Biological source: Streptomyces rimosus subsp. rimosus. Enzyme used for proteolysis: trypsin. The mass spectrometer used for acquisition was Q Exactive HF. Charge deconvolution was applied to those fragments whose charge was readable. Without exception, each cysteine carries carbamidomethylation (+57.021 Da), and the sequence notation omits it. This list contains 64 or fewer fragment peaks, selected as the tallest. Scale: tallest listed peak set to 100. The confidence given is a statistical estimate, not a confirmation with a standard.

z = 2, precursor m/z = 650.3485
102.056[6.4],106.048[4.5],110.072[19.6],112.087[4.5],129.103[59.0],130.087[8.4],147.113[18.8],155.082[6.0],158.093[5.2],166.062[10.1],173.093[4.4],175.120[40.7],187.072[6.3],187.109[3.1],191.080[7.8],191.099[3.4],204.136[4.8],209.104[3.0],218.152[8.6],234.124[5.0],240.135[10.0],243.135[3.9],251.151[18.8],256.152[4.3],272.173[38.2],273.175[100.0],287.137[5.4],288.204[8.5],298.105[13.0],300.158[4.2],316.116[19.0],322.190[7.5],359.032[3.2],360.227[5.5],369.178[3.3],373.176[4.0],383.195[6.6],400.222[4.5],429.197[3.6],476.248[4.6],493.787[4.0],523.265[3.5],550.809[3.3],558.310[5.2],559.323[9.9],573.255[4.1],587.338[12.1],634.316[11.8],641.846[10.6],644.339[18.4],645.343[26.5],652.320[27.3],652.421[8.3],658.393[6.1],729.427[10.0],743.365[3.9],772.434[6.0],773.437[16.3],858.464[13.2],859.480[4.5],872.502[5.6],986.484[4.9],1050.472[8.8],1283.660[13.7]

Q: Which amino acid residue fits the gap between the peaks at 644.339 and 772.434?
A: Observed 128.095, residue mass 128.095, matched to lysine (K).

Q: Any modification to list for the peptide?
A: The answer is no.

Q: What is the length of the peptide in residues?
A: It has 13 residues.

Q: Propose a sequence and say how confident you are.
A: EADLVKPANTGGK, very high

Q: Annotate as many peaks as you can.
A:
147.113 y_1
204.136 y_2
476.248 y_5
644.339 y_7
772.434 y_8
316.116 b_3
429.197 b_4
129.103 y_1-H2O
130.087 y_1-NH3
187.109 y_2-NH3
298.105 b_3-H2O
102.056 a_1
173.093 a_2

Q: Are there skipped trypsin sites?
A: There are none.

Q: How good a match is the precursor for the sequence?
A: The deviation from the calculated m/z of 650.3488 is -0.4 ppm.